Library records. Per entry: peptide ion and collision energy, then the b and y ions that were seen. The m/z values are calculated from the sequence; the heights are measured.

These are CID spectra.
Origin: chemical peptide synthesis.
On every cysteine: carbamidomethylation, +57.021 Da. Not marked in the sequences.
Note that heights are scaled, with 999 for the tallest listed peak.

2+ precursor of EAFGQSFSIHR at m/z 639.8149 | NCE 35
201.087 32 b_2
312.178 277 y_2
330.185 96 y_5++
348.155 28 b_3
373.701 9 y_6++
405.177 22 b_4
425.262 142 y_3
437.730 38 y_7++
466.241 228 y_8++
512.294 455 y_4
533.235 65 b_5
539.775 999 y_9++
575.294 236 y_10++
620.267 45 b_6
659.362 370 y_5
746.394 868 y_6
767.336 40 b_7
854.368 21 b_8
874.453 210 y_7
931.474 468 y_8
967.452 31 b_9
1078.543 91 y_9
1104.511 158 b_10
1149.580 1 y_10

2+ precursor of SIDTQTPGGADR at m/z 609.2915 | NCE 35
175.119 14 y_1
201.123 38 b_2
286.643 8 y_6++
290.146 36 y_2
316.150 55 b_3
337.167 1 y_7++
361.183 11 y_3
401.196 15 y_8++
417.198 107 b_4
418.204 50 y_4
451.720 21 y_9++
475.226 54 y_5
509.233 112 y_10++
545.257 175 b_5
572.279 999 y_6
646.304 386 b_6
673.326 518 y_7
743.357 13 b_7
800.378 19 b_8
801.385 127 y_8
857.400 7 b_9
902.433 85 y_9
928.437 31 b_10
1017.460 170 y_10
1043.464 41 b_11

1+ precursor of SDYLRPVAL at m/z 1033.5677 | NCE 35
302.207 1 y_3
366.130 22 b_3
399.260 28 y_4
479.214 12 b_4
555.361 10 y_5
635.315 139 b_5
668.445 13 y_6
732.367 2 b_6
831.436 999 b_7
831.509 999 y_7
902.473 46 b_8
946.536 4 y_8

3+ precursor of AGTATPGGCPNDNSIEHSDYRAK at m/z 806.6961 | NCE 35
230.114 1 b_3
269.161 1 y_4++
301.151 4 b_4
370.190 1 y_6++
374.251 4 y_3
402.198 45 b_5
438.720 6 y_7++
499.251 3 b_6
503.241 4 y_8++
537.314 28 y_4
556.273 2 b_7
603.299 6 y_10++
613.294 5 b_8
652.341 6 y_5
660.321 31 y_11++
717.834 3 y_12++
739.373 7 y_6
773.325 7 b_9
774.856 28 y_13++
823.382 39 y_14++
840.358 1 b_17++
870.377 1 b_10
876.432 7 y_7
883.874 2 b_18++
903.397 14 y_15++
941.387 16 b_19++
960.419 59 y_17++
984.420 1 b_11
1005.475 4 y_8
1008.945 999 y_18++
1022.919 3 b_20++
1059.469 117 y_19++
1094.987 15 y_20++
1099.447 7 b_12
1100.969 4 b_21++
1118.559 1 y_9
1136.488 1 b_22++
1145.511 5 y_21++
1174.022 1 y_22++
1205.591 1 y_10
1213.490 1 b_13
1319.634 3 y_11
1413.606 1 b_15
1542.649 2 b_16
1645.756 1 y_14

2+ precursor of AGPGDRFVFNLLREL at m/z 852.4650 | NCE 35
261.145 2 y_2
283.140 3 b_4
351.172 1 b_7++
398.167 13 b_5
417.246 43 y_3
474.240 7 b_9++
502.300 4 y_8++
530.330 52 y_4
531.262 29 b_10++
554.268 52 b_6
575.835 4 y_9++
587.804 28 b_11++
643.414 54 y_5
644.346 42 b_12++
653.885 999 y_10++
701.337 64 b_7
711.399 28 y_11++
722.396 401 b_13++
757.457 97 y_6
786.918 370 b_14++
788.436 125 y_13++
800.405 97 b_8
816.946 34 y_14++
904.525 165 y_7
947.473 67 b_9
1003.594 120 y_8
1061.516 82 b_10
1150.662 199 y_9
1174.600 96 b_11
1287.684 90 b_12
1306.763 7 y_10
1443.786 7 b_13
1478.811 1 y_12
1572.828 1 b_14

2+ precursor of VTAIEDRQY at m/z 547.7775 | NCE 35
182.081 107 y_1
201.123 201 b_2
272.160 104 b_3
310.140 49 y_2
355.659 5 y_5++
385.245 253 b_4
393.211 24 b_7++
412.201 16 y_6++
447.719 223 y_7++
457.241 392 b_8++
466.241 109 y_3
498.243 151 y_8++
514.287 157 b_5
581.268 367 y_4
629.314 61 b_6
710.310 999 y_5
785.415 145 b_7
823.394 378 y_6
894.432 802 y_7
913.474 296 b_8
995.479 57 y_8